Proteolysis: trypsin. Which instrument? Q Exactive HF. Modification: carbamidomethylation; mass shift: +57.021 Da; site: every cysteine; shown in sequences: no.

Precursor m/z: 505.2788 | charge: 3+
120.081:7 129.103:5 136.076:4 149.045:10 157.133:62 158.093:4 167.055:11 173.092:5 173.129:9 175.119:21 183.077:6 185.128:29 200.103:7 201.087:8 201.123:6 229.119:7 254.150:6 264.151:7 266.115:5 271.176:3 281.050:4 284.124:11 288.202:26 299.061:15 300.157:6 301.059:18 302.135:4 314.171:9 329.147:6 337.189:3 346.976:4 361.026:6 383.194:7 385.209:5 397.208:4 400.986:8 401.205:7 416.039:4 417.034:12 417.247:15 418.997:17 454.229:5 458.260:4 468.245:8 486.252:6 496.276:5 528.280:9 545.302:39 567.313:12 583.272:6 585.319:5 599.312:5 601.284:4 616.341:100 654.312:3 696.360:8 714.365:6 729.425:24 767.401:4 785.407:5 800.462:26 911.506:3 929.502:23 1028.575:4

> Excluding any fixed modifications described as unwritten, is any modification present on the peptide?
No, nothing to report.

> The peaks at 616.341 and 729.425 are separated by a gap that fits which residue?
The gap comes to 113.084. The residue that fits is leucine or isoleucine (L/I), residue mass 113.084.

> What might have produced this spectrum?
ALEATVEAIAQEIR
P(correct): 0.99

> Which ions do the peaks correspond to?
  157.133 a(2)
  158.093 y(1)-NH3
  173.092 AT internal
  173.129 TV-CO internal
  175.119 y(1)
  183.077 EA-H2O internal
  185.128 b(2)
  200.103 AQ internal
  201.087 EA internal
  201.123 TV internal
  229.119 VE internal
  264.151 y(4)-H2O++
  271.176 y(2)-NH3
  284.124 EAT-H2O internal
  288.202 y(2)
  300.157 y(5)-NH3++
  302.135 EAT internal
  314.171 b(3)
  329.147 AQE internal
  385.209 b(4)
  401.205 EATV internal
  417.247 y(3)
  458.260 a(5)
  468.245 b(5)-H2O
  486.252 b(5)
  528.280 y(4)-NH3
  545.302 y(4)
  567.313 b(6)-H2O
  585.319 b(6)
  599.312 y(5)-NH3
  616.341 y(5)
  696.360 b(7)-H2O
  714.365 b(7)
  729.425 y(6)
  767.401 b(8)-H2O
  785.407 b(8)
  800.462 y(7)
  911.506 y(8)-H2O
  929.502 y(8)
  1028.575 y(9)